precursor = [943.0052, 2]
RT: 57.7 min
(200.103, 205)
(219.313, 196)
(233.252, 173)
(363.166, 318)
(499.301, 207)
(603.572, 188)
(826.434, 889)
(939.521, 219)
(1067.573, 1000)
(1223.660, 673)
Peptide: AQYWLGVGALPTEPVQR, 0.90
Mods: none
Elemental formula: C87H133N23O24
Precursor mass error: +3.4 ppm
Share of listed intensity explained: 86%
Bonds covered: 7 of 16
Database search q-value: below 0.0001
From protein: Small ribosomal subunit protein bS16 (rpsP, A0A9R0NTQ6)
Protein positions: 56-72
Measured neutral mass: 1883.996 Da
Residues whose order the peaks leave open: A1-Q2, W4-L5, G6-V7, G8-A9, P11-E13, P14-R17
Identified fragments: b2 at 200.103; b3 at 363.166; y4 at 499.301; y7 at 826.434; y8 at 939.521; y10 at 1067.573; y12 at 1223.660

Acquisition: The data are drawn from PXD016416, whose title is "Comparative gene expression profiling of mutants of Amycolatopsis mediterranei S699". Derived from Amycolatopsis mediterranei S699. The sample: material: cells. Peptides were generated by digestion with trypsin. Recorded on Q Exactive.